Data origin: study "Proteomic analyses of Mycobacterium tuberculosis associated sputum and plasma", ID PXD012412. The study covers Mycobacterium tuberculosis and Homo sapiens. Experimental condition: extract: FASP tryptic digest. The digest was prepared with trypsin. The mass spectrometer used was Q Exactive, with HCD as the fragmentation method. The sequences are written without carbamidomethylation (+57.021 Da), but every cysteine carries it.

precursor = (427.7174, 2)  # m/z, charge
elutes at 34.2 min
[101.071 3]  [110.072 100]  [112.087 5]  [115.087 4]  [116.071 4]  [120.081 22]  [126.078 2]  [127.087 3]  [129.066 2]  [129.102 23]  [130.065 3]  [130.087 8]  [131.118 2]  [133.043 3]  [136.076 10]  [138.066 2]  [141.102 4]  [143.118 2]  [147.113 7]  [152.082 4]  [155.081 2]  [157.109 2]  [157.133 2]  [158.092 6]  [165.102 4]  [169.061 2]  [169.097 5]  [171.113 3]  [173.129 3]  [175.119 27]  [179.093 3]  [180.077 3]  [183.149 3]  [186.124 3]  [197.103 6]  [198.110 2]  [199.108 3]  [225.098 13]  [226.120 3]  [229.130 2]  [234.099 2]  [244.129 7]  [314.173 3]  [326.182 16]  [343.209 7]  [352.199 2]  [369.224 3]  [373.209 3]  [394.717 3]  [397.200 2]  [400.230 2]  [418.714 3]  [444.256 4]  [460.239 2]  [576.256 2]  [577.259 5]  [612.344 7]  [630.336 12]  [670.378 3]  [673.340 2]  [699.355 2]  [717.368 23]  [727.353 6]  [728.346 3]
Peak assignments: 175.12 -> y1+ +R | 343.21 -> y3+ +PA | 444.26 -> y4+ +T | 630.34 -> y5+ +W | 717.37 -> y6+ +S | 225.10 -> b2+ +HS | 157.11 -> y1-H2O+ | 158.09 -> y1-NH3+ | 229.13 -> y2-NH3+ | 326.18 -> y3-NH3+ | 699.36 -> y6-H2O+ | 197.10 -> a2+ | 418.71 -> prec-H2O++ | 141.10 -> internal PA-CO | 169.10 -> internal PA | 171.11 -> internal TP-CO | 199.11 -> internal TP | 110.07 -> imm. H | 112.09 -> imm. R-NH3
Match: HSWTPAR, 99%
Formula: C38H55N13O10; Monoisotopic mass: 853.4195 Da; Bond coverage: 5 of 6; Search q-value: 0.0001; Order not fixed by the main ion series: P5-A6